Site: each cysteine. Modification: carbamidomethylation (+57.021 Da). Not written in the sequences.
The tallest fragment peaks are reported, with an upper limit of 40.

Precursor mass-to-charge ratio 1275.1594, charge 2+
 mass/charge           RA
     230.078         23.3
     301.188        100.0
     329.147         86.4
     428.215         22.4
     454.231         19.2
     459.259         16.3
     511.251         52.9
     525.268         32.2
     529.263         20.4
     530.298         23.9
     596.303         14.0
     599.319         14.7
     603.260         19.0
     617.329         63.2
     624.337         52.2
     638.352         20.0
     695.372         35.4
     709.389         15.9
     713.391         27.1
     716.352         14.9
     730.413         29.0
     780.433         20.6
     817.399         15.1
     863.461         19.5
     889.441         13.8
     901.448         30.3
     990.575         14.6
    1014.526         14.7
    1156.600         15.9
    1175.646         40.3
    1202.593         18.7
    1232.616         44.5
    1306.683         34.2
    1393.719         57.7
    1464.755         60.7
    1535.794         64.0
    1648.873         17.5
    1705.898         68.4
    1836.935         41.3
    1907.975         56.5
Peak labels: 301.188 -> y3 | 459.259 -> y5 | 530.298 -> y6 | 617.329 -> y7 | 730.413 -> y8 | 990.575 -> y10 | 1175.646 -> y12 | 1306.683 -> y13 | 1393.719 -> y14 | 1464.755 -> y15 | 1535.794 -> y16 | 1648.873 -> y17 | 1705.898 -> y18 | 1836.935 -> y19 | 1907.975 -> y20 | 230.078 -> b2 | 329.147 -> b3 | 428.215 -> b4 | 529.263 -> b5 | 713.391 -> b7 | 901.448 -> b9 | 1014.526 -> b10 | 1156.600 -> b12 | 599.319 -> y7-H2O | 511.251 -> b5-H2O | 624.337 -> b6-H2O | 695.372 -> b7-H2O
First choice: NDVVTIAMGLAASMGQFLLSAGTPGK (firm, 99%)
Molecular formula: C111H185N29O35S2
Monoisotopic mass: 2548.3029 Da
Share of listed intensity explained: 80%
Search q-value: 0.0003
Precursor neutral mass: 2548.304 Da
Stretches of unproven order: N1-D2, G15-Q16, F17-L18, G22-T23, P24-K26

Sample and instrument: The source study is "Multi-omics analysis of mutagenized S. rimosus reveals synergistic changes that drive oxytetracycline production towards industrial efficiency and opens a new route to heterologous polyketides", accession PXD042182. The biological source of the sample is Streptomyces rimosus subsp. rimosus. Conditions of this sample: material: cells. The digestion used trypsin. Acquisition was done on Q Exactive HF. Where isotope peaks gave a fragment's charge, it was converted to its singly charged m/z.